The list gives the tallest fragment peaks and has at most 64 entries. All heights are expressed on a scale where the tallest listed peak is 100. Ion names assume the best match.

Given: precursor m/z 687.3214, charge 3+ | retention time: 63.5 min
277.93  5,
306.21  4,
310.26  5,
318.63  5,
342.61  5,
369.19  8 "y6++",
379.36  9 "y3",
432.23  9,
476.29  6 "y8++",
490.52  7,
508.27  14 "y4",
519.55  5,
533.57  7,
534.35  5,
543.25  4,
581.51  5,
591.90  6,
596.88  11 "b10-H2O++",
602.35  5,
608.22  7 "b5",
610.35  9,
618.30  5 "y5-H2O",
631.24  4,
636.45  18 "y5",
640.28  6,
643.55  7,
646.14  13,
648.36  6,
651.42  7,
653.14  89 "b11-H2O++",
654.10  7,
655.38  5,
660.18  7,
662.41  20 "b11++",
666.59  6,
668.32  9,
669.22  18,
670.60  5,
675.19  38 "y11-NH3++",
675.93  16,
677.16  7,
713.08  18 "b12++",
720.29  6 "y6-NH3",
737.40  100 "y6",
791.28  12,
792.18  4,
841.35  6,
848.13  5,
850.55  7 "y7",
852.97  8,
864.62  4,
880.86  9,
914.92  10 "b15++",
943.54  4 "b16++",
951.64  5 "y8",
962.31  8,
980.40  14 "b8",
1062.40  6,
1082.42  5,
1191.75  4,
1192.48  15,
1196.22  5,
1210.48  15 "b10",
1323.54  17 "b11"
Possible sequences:
#1 M[Dioxidation]SLIMSWVETITQEM[Oxidation]GR (toss-up)
#2 MSLIM[Dioxidation]SWVETITQEM[Oxidation]GR (long shot)
#3 MSLIMSW[Dioxidation]VETITQEM[Oxidation]GR (long shot)
Measured neutral mass: 2058.942 Da

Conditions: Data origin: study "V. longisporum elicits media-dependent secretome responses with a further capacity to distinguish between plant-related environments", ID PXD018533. Source organism: Verticillium longisporum. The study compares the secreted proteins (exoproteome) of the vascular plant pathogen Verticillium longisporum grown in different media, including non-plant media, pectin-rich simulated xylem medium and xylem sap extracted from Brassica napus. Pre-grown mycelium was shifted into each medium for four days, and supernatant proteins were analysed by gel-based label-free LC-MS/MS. Conditions of this sample: strain: Vl43; material: culture supernatant (exoproteome); medium: simulated xylem medium; time: 4 days in test medium after 4 days pre-culture. Peptides were produced with trypsin as the protease. Fragmentation was carried out by CID, with LTQ Orbitrap Velos as the instrument. Fragments were measured at unit resolution, so match them within 0.5 m/z.